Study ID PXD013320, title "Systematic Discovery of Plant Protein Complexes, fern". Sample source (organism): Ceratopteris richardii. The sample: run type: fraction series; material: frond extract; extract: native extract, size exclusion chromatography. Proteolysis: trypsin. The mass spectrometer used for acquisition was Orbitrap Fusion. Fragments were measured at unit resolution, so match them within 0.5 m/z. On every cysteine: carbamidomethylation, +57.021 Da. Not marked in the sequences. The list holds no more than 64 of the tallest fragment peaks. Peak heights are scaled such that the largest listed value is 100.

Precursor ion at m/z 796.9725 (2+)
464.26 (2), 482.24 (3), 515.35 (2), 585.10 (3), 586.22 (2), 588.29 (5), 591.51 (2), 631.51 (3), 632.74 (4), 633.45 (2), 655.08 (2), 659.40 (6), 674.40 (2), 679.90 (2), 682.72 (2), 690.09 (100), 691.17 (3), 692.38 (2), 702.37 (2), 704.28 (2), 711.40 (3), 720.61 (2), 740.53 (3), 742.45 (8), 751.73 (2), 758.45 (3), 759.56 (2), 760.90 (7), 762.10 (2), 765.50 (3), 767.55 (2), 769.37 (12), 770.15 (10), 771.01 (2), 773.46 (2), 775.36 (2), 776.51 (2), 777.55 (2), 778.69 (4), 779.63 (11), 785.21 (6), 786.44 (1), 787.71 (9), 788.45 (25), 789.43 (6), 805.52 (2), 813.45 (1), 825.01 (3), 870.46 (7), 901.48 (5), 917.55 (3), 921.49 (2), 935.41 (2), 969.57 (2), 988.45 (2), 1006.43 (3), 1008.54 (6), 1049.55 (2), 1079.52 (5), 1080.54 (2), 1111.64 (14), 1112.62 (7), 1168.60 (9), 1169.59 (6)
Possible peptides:
* LTPIGPILPSSTLQR - near certain, 99%
Modified residues: none
Elemental formula: C72H125N19O21
Calculated monoisotopic mass: 1591.9297 Da
Matched intensity: 50%
Cleavages seen: 6 of 14
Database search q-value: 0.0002
Protein match: Glycosyltransferase (KP509_25G075000, A0A8T2RUH3)
Position in protein: 233-247
Neutral mass: 1591.930 Da
Order not fixed by the main ion series: P3-I4, P6-I7, P9-R15
Fragment assignments: 464.26 is b5-H2O | 482.24 is b5 | 690.09 is y13++ | 740.53 is y14++ | 788.45 is y7 | 789.43 is y7 13C | 901.48 is y8 | 1111.64 is y10 | 1112.62 is y10 13C | 1168.60 is y11 | 1169.59 is y11 13C